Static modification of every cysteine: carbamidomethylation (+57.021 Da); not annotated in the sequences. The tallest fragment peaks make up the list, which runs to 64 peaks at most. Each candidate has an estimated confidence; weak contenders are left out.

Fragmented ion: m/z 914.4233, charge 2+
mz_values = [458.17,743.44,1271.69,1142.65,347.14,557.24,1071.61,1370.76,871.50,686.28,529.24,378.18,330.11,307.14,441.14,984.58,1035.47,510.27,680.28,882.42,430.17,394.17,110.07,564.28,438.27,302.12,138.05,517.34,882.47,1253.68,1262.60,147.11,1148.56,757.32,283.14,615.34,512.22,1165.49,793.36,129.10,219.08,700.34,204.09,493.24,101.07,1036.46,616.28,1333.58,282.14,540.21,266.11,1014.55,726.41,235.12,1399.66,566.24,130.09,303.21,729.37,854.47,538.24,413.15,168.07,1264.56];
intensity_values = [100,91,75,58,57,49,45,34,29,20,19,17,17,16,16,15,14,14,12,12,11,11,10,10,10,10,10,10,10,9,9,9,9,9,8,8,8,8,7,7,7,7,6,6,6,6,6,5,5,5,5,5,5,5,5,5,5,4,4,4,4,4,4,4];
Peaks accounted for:
- H immonium, 110.07
- y1-H2O, 129.10
- y1-NH3, 130.09
- y1, 147.11
- b3, 282.14
- y2, 307.14
- y3, 378.18
- a5, 538.24
- y5, 564.28
- b5, 566.24
- b6-CH4SO, 616.28
- b6, 680.28
- y13^2+, 700.34
- b7-CH4SO, 729.37
- b7, 793.36
- prec-CH4SO^2+, 882.42
- y10, 1035.47
- y11, 1148.56
- b11, 1165.49
- y12, 1262.60
- b12, 1264.56
- b13-H2O, 1333.58
- y13, 1399.66
Proposed peptide: AN(-17.03)LM(+15.99)HNLGGEEVSVACK (prob. 70%)
Precursor neutral mass: 1826.832 Da

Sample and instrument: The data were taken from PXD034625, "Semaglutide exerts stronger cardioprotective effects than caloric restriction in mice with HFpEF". Taxonomy: Mus musculus. Sample details: material: blood plasma. Digestion: trypsin. Method used for fragmentation: HCD.